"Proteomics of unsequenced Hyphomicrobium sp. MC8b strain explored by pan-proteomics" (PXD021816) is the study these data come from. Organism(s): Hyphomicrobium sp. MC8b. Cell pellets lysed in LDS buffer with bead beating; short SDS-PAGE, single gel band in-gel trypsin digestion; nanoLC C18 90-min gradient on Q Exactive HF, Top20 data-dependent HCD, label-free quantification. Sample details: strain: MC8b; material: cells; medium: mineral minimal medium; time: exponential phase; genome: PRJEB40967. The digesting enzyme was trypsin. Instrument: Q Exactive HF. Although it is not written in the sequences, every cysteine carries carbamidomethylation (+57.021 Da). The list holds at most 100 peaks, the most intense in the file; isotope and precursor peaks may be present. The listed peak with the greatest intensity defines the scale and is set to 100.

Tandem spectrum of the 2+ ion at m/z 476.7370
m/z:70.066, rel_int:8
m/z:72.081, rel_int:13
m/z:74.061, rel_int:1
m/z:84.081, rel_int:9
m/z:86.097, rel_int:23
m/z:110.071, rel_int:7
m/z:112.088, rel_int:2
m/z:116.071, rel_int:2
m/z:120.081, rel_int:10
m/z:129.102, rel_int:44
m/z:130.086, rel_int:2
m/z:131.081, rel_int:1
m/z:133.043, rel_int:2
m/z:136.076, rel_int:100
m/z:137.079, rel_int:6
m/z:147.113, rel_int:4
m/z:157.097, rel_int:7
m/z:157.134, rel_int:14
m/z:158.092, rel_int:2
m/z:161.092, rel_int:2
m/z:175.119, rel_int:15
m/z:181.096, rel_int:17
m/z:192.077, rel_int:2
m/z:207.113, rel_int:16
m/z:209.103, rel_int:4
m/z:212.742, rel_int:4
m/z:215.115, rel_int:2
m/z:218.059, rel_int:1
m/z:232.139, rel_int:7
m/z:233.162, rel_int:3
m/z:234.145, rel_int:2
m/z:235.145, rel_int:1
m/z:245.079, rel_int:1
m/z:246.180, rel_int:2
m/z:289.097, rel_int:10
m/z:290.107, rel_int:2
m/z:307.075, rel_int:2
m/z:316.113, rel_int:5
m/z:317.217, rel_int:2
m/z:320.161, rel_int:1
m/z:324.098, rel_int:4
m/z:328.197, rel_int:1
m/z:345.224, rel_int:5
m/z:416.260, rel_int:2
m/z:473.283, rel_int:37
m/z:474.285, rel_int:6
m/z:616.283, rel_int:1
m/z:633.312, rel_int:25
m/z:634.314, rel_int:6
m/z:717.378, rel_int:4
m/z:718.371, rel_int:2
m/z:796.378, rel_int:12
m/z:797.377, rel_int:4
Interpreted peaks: y1 (175.119), y2 (232.139), y3 (345.224), y4 (416.260), y5 (473.283), y6 (633.312), y7 (796.378), b2 (157.097), b3 (320.161), y1-NH3 (158.092), y2-NH3 (215.115), y3-NH3 (328.197), y6-NH3 (616.283), a2 (129.102), int CG (218.059), int CGA (289.097), int YC (324.098), imm(V) (72.081), imm(L/I) (86.097), imm(R-NH3) (112.088), imm(C(cam)) (133.043), imm(Y) (136.076), imm(Y) M+1 (137.079), y5 M+1 (474.285), y6 M+1 (634.314), y7 M+1 (797.377)
Call: GVYCGAIGR
Conf.: 99%
Modified residues: only the fixed ones; Formula: C40H65N13O12S; Mass error: -0.2 ppm; Protein match: Probable branched-chain-amino-acid aminotransferase (HYPDE_38178, N0BAM0); Location: 348-356